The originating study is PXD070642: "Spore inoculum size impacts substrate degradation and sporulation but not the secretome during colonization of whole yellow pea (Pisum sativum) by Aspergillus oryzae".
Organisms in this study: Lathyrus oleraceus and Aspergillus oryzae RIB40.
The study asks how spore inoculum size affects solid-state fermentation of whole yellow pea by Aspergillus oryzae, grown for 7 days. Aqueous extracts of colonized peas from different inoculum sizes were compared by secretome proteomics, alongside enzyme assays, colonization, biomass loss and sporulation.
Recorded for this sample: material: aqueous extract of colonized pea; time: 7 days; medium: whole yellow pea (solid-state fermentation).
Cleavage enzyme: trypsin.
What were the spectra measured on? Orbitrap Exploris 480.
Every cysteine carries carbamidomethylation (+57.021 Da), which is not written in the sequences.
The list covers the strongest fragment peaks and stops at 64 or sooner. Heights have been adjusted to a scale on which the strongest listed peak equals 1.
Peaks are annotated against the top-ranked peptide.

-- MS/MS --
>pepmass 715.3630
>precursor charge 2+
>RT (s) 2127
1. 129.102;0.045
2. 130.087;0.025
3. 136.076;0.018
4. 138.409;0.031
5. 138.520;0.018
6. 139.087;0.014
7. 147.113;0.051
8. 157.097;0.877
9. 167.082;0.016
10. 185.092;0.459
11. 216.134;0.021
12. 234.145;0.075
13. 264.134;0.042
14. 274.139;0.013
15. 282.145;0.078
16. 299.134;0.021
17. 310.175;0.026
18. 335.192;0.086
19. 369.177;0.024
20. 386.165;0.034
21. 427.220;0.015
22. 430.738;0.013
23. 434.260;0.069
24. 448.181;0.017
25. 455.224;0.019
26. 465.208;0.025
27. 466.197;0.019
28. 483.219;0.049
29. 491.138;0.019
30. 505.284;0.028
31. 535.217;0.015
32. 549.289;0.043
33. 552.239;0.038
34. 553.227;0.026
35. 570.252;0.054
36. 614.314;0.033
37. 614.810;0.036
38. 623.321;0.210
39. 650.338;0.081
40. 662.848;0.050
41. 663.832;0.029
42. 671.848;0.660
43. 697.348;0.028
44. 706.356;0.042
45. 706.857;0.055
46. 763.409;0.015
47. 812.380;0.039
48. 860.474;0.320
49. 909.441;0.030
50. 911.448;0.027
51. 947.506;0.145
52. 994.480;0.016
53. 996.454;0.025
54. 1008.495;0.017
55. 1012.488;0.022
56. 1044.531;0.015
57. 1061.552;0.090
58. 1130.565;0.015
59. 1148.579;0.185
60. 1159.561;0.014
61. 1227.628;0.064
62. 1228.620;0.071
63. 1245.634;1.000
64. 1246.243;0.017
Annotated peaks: [(147.113, "y1 +K"), (234.145, "y2 +S"), (335.192, "y3 +T"), (434.260, "y4 +V"), (549.289, "y5 +D"), (650.338, "y6 +T"), (860.474, "y8 +PI"), (430.738, "y8 2+"), (947.506, "y9 +S"), (1061.552, "y10 +N"), (1148.579, "y11 +S"), (1245.634, "y12 +P"), (623.321, "y12 2+"), (671.848, "y13 2+ +P"), (185.092, "b2 +SP"), (282.145, "b3 +P"), (369.177, "b4 +S"), (483.219, "b5 +N"), (570.252, "b6 +S"), (996.454, "b10"), (129.102, "y1-H2O"), (130.087, "y1-NH3"), (216.134, "y2-H2O"), (1044.531, "y10-NH3"), (1130.565, "y11-H2O"), (1227.628, "y12-H2O"), (1228.620, "y12-NH3"), (614.314, "y12-H2O 2+"), (614.810, "y12-NH3 2+"), (662.848, "y13-H2O 2+"), (167.082, "b2-H2O"), (264.134, "b3-H2O"), (465.208, "b5-H2O"), (466.197, "b5-NH3"), (552.239, "b6-H2O"), (553.227, "b6-NH3"), (157.097, "a2"), (455.224, "a5"), (706.356, "p-H2O 2+"), (706.857, "p-NH3 2+"), (299.134, "int. PSN"), (386.165, "int. PSNS"), (427.220, "int. PITD")]
Suggested sequence: SPPSNSPITDVTSK - high, 99%
Elemental formula: C60H100N16O24; Precursor error: +1.3 ppm; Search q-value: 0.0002; Species: Aspergillus oryzae; Neutral mass: 1428.711 Da; Order not shown by the fragments: P7-I8